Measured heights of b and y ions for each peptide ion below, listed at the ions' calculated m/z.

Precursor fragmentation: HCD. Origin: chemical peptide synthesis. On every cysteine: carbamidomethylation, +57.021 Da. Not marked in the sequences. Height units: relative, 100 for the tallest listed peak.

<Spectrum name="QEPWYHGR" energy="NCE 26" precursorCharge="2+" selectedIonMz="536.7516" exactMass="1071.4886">
<mass>175.119 232.140 258.108 359.675 369.199 408.201 472.722 532.263 718.342 815.395 944.437</mass>
<rel_int>2 11 26 1 18 94 2 19 9 100 1</rel_int>
<annotation>"y_1" "y_2" "b_2" "y_5²⁺" "y_3" "y_6²⁺" "y_7²⁺" "y_4" "y_5" "y_6" "y_7"</annotation>
</Spectrum>

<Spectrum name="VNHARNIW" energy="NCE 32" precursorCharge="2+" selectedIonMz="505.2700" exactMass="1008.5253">
<mass>205.097 214.119 346.683 351.178 398.714 403.225 455.736 588.325 659.362 692.359 796.421 805.443 910.464</mass>
<rel_int>63 18 25 17 94 28 40 19 100 36 68 18 15</rel_int>
<annotation>"y_1" "b_2" "b_6²⁺" "b_3" "y_6²⁺" "b_7²⁺" "y_7²⁺" "y_4" "y_5" "b_6" "y_6" "b_7" "y_7"</annotation>
</Spectrum>

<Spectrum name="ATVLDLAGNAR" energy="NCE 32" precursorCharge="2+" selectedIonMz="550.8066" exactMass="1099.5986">
<mass>173.092 175.119 246.156 272.160 360.199 385.245 417.220 488.258 500.271 601.342 613.356 716.369 829.453 928.521</mass>
<rel_int>16 7 2 15 4 4 43 60 5 53 2 100 71 17</rel_int>
<annotation>"b_2" "y_1" "y_2" "b_3" "y_3" "b_4" "y_4" "y_5" "b_5" "y_6" "b_6" "y_7" "y_8" "y_9"</annotation>
</Spectrum>

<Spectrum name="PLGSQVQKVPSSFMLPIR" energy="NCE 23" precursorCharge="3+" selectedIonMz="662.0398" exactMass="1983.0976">
<mass>175.119 211.144 268.166 385.256 419.743 469.277 483.256 498.340 517.803 524.286 561.319 573.821 582.325 604.835 629.380 678.370 701.897 710.383 743.890 751.432 776.449 800.432 815.461 838.478 863.481 887.488 937.547 944.030 950.513 1047.566 1146.634</mass>
<rel_int>4 17 3 13 9 87 7 5 4 88 4 9 12 10 16 10 10 18 9 10 12 12 7 18 15 61 41 18 10 100 4</rel_int>
<annotation>"y_1" "b_2" "b_3" "y_3" "b_8²⁺" "b_9²⁺" "b_5" "y_4" "b_10²⁺" "y_9²⁺" "b_11²⁺" "y_10²⁺" "b_6" "b_12²⁺" "y_5" "b_13²⁺" "y_12²⁺" "b_7" "b_14²⁺" "y_13²⁺" "y_6" "b_15²⁺" "y_14²⁺" "b_8" "y_7" "y_16²⁺" "b_9" "y_17²⁺" "y_8" "y_9" "y_10"</annotation>
</Spectrum>

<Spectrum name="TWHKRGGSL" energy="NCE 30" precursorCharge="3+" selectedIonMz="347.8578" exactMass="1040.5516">
<mass>110.071 132.102 219.134 288.134 309.190 377.720 412.220 425.193 455.736 470.759 489.278 617.373 754.432</mass>
<rel_int>49 30 3 19 4 100 4 9 22 19 12 43 10</rel_int>
<annotation>"immonium H" "y_1" "y_2" "b_2" "y_6²⁺" "y_7²⁺" "b_7²⁺" "b_3" "b_8²⁺" "y_8²⁺" "y_5" "y_6" "y_7"</annotation>
</Spectrum>

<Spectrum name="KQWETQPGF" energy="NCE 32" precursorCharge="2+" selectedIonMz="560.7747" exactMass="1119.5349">
<mass>166.086 223.108 257.161 320.160 443.240 572.283 673.330 801.389 955.463</mass>
<rel_int>17 10 5 100 6 9 8 31 5</rel_int>
<annotation>"y_1" "y_2" "b_2" "y_3" "b_3" "b_4" "b_5" "b_6" "b_8"</annotation>
</Spectrum>

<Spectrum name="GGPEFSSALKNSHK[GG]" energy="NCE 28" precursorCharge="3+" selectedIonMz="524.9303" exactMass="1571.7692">
<mass>115.050 212.103 261.156 341.146 364.196 398.215 456.257 485.247 499.773 543.289 599.290 616.823 681.344 727.385 729.870 758.381 840.469 911.506</mass>
<rel_int>12 6 15 9 3 3 3 3 12 44 15 100 62 9 44 6 3 3</rel_int>
<annotation>"b_2" "b_3" "y_1" "b_4" "y_5²⁺" "y_2" "y_7²⁺" "y_3" "y_8²⁺" "y_9²⁺" "y_4" "y_10²⁺" "y_11²⁺" "y_5" "y_12²⁺" "y_13²⁺" "y_6" "y_7"</annotation>
</Spectrum>

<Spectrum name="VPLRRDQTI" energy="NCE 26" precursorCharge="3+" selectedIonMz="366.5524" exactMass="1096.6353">
<mass>132.102 369.224 433.254 451.264 483.778 499.791</mass>
<rel_int>1 2 2 5 4 100</rel_int>
<annotation>"y_1" "b_6²⁺" "b_7²⁺" "y_7²⁺" "b_8²⁺" "y_8²⁺"</annotation>
</Spectrum>